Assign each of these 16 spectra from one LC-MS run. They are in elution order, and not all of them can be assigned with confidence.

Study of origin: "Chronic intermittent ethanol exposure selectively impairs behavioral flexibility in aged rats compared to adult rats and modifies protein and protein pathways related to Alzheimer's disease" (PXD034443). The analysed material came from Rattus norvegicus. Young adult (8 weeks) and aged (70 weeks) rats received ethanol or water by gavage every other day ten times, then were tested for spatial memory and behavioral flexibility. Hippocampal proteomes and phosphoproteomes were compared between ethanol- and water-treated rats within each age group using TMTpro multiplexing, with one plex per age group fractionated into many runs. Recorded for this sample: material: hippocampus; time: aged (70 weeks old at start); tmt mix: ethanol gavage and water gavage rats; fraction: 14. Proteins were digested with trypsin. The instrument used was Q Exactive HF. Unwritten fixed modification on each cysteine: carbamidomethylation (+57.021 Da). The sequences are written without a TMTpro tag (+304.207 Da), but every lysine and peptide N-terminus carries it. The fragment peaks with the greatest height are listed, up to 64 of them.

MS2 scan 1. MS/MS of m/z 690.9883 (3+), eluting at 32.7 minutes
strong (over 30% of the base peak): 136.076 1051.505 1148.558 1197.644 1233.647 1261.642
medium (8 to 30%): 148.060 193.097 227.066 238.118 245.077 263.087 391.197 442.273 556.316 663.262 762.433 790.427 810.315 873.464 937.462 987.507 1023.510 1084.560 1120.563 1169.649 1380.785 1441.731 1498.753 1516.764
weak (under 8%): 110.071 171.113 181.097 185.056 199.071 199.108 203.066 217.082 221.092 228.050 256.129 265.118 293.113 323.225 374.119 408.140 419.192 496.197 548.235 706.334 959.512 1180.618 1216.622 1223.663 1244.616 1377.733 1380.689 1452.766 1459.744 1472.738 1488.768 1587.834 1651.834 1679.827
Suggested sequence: none found

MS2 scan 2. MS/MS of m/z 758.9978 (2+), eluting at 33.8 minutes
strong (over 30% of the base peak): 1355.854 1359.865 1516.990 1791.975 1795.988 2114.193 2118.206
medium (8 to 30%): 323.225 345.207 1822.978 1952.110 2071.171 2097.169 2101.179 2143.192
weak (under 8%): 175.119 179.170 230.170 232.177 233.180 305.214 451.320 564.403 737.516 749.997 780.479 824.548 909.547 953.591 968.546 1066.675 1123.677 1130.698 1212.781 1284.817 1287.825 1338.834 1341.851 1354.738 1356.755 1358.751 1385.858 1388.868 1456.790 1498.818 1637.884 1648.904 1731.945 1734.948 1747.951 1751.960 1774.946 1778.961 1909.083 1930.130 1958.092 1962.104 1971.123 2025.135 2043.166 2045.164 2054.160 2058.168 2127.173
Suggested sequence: unknown

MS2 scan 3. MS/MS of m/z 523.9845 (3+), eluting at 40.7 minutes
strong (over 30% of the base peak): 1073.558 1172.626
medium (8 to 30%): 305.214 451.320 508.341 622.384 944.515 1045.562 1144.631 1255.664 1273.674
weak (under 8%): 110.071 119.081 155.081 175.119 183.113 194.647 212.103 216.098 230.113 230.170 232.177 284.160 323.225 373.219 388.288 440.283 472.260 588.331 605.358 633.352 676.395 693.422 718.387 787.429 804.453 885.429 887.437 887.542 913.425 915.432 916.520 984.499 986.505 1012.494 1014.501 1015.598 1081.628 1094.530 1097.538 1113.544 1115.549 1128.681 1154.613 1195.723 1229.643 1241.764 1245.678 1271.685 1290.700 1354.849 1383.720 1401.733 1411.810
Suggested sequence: unassigned

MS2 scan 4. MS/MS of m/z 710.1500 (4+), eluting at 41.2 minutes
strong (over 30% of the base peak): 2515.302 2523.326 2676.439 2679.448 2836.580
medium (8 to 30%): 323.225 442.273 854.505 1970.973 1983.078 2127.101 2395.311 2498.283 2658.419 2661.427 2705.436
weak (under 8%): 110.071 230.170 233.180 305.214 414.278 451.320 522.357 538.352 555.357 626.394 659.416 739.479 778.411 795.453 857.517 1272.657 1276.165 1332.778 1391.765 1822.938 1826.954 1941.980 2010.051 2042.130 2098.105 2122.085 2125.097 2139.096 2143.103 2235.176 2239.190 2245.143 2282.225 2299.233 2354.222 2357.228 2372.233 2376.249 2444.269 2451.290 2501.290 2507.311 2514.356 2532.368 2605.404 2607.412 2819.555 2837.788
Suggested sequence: unassigned

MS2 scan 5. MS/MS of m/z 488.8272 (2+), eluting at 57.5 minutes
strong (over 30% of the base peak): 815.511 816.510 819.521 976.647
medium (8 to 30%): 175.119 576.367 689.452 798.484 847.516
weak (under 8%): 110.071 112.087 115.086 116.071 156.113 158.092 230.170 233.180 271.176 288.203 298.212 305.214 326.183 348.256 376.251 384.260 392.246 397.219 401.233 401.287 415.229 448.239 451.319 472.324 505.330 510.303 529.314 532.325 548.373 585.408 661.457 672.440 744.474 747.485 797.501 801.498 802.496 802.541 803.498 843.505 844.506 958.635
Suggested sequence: no confident match

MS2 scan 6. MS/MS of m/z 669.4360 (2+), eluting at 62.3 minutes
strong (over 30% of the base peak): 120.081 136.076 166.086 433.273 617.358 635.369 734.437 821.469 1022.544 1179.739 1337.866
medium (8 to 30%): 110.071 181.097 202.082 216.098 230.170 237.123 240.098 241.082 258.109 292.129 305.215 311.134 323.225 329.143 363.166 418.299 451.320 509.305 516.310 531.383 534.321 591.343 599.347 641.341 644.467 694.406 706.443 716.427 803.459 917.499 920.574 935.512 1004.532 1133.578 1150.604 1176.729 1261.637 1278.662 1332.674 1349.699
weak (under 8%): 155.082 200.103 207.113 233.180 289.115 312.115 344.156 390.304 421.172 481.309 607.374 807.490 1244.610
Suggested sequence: not identified

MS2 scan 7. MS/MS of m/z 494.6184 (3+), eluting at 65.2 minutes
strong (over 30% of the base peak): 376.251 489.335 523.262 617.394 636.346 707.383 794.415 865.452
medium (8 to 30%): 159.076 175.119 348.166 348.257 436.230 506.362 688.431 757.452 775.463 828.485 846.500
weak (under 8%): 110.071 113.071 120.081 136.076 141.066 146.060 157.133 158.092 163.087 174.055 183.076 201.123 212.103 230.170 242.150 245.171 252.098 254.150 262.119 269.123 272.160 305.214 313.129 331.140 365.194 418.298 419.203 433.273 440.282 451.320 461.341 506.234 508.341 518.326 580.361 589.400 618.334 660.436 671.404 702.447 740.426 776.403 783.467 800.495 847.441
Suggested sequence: unidentified

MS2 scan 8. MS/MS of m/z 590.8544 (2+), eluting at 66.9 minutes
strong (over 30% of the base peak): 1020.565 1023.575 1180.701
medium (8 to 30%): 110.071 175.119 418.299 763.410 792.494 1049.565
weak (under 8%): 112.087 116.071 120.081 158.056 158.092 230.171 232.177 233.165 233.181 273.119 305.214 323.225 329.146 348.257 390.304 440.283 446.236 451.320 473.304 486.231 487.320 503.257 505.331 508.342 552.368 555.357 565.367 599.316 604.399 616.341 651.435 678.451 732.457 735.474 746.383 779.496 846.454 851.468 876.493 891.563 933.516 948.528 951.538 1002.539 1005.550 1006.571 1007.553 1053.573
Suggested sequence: IFISGPSR - weak
Explained peaks: 112.087 [Imm-R-NH3] | 120.081 [Imm-F] | 158.092 [y1-NH3] | 175.119 [y1] | 305.214 [tag ion] | 390.304 [a1] | 418.299 [b1] | 486.231 [y5-NH3] | 503.257 [y5] | 565.367 [b2] | 599.316 [y6-NH3] | 616.341 [y6] | 678.451 [b3] | 746.383 [y7-NH3] | 763.410 [y7] | 1180.701 [p]

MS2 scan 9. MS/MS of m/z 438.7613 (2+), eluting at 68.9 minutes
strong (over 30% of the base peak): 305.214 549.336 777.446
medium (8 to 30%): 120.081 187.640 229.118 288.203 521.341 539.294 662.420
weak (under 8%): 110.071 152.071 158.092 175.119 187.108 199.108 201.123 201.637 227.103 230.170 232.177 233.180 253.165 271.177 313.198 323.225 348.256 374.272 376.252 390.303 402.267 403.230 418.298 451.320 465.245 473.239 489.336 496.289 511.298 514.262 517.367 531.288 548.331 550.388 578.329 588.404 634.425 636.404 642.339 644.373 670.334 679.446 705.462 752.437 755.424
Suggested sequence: no reliable match

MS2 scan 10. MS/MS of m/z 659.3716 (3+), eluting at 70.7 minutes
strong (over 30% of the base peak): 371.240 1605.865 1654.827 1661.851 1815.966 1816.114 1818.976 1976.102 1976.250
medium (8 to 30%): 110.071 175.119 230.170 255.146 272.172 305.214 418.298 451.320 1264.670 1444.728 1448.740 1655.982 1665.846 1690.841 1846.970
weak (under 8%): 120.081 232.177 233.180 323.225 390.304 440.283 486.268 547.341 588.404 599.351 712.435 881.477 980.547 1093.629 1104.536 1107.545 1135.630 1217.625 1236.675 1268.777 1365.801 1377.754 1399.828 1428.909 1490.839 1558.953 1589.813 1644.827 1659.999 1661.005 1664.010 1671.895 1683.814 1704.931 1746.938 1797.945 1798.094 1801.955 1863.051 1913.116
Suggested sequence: not identified

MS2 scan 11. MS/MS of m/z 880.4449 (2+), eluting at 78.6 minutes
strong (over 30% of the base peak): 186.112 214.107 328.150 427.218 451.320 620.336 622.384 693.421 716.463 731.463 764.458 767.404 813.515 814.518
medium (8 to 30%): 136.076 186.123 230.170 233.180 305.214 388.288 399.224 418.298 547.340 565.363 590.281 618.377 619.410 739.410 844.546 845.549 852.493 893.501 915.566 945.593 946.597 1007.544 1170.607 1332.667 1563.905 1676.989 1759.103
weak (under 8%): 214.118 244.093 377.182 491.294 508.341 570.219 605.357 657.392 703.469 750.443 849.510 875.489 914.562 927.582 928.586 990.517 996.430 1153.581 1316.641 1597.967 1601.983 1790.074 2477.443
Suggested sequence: no peptide assigned

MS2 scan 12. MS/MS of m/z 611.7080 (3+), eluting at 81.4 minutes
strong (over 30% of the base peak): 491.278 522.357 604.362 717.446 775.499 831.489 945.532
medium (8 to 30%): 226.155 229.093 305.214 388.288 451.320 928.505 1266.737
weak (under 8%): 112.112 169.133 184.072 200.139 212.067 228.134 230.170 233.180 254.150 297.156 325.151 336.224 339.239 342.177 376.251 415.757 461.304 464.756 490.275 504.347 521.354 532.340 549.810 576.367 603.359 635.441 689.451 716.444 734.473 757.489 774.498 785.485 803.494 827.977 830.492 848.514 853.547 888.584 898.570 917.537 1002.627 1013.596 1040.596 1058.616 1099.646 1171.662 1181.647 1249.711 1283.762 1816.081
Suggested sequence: no peptide assigned

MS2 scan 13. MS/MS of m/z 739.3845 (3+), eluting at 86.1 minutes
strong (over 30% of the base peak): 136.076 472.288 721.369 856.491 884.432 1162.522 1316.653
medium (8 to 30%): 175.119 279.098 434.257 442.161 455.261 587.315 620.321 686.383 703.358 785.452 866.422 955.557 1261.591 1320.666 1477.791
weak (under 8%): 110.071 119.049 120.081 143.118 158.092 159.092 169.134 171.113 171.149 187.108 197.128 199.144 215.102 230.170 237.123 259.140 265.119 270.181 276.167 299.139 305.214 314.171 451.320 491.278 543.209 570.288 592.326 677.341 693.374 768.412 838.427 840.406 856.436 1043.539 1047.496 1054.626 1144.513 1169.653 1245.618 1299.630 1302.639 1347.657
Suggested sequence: EGETYYDVVAVVDPVTR - very strong
Explained peaks: 136.076 [Imm-Y] | 143.118 [internal VA-CO] | 158.092 [y1-NH3] | 169.134 [internal PV-CO] | 171.113 [internal VA] | 171.149 [internal VV-CO] | 175.119 [y1] | 187.108 [internal DV-CO] | 197.128 [internal PV] | 199.144 [internal VV] | 215.102 [internal DV] | 237.123 [internal TY-CO] | 259.140 [y2-NH3] | 265.119 [internal TY] | 270.181 [internal VVA] | 276.167 [y2] | 279.098 [internal YD] | 305.214 [tag ion] | 314.171 [internal DVV] | 434.257 [b1] | 442.161 [internal YYD] | 455.261 [y4-NH3] | 472.288 [y4] | 491.278 [b2] | 543.209 [internal TYYD] | 570.288 [y5-NH3] | 587.315 [y5] | 592.326 [a3] | 620.321 [b3] | 686.383 [y6] | 693.374 [a4] | 703.358 [b4-H2O] | 721.369 [b4] | 785.452 [y7] | 856.436 [a5] | 856.491 [y8] | 866.422 [b5-H2O] | 884.432 [b5] | 955.557 [y9] | 1047.496 [b6] | 1054.626 [y10] | 1144.513 [b7-H2O] | 1162.522 [b7] | 1169.653 [y11] | 1261.591 [b8]

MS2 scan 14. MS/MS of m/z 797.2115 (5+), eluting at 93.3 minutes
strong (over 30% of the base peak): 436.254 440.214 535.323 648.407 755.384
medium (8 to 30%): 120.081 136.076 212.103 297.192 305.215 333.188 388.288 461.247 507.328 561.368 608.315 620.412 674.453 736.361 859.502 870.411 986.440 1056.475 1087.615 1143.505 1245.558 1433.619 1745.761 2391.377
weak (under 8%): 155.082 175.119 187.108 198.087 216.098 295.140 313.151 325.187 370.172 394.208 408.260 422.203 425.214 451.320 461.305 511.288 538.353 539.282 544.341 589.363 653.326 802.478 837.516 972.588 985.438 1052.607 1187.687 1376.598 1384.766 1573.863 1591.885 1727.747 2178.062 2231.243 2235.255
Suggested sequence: MVIPGGIDVNTYLQKPSQGMTSADDFFQGTR - very strong
Explained peaks: 120.081 [Imm-F] | 136.076 [Imm-Y] | 155.082 [internal PG] | 175.119 [y1] | 198.087 [internal NT-H2O] | 212.103 [internal PGG] | 216.098 [internal NT] | 295.140 [internal PSQ-H2O] | 305.215 [tag ion] | 313.151 [internal PSQ] | 325.187 [internal IPGG] | 333.188 [y3] | 370.172 [internal PSQG] | 408.260 [a1] | 436.254 [b1] | 440.214 [internal PGGID] | 461.247 [y4] | 507.328 [a2] | 535.323 [b2] | 539.282 [internal PGGIDV] | 561.368 [internal QK] | 608.315 [y5] | 620.412 [a3] | 648.407 [b3] | 674.453 [internal LQK] | 755.384 [y6] | 802.478 [b5] | 837.516 [internal YLQK] | 859.502 [b6] | 870.411 [y7] | 972.588 [b7] | 985.438 [y8] | 1056.475 [y9] | 1087.615 [b8] | 1143.505 [y10] | 1727.747 [y16-NH3]

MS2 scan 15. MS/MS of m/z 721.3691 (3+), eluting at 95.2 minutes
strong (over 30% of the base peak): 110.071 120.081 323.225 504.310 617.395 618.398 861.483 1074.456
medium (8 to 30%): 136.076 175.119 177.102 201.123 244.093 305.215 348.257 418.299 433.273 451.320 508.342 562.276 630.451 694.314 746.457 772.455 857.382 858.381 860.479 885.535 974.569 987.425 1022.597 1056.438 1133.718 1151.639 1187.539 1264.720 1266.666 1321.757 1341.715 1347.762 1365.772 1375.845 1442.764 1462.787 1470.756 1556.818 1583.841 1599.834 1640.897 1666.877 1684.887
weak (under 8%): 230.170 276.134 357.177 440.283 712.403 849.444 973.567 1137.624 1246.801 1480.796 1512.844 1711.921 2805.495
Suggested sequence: unassigned

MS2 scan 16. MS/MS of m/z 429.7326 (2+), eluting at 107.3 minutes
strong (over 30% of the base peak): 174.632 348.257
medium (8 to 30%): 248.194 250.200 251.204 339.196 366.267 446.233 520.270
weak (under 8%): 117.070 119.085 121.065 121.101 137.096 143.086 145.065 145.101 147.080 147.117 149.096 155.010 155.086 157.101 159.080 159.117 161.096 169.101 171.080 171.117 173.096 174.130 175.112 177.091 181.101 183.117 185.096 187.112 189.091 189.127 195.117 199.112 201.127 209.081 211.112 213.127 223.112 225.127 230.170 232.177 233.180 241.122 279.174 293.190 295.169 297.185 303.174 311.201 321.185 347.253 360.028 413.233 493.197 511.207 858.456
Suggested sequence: unknown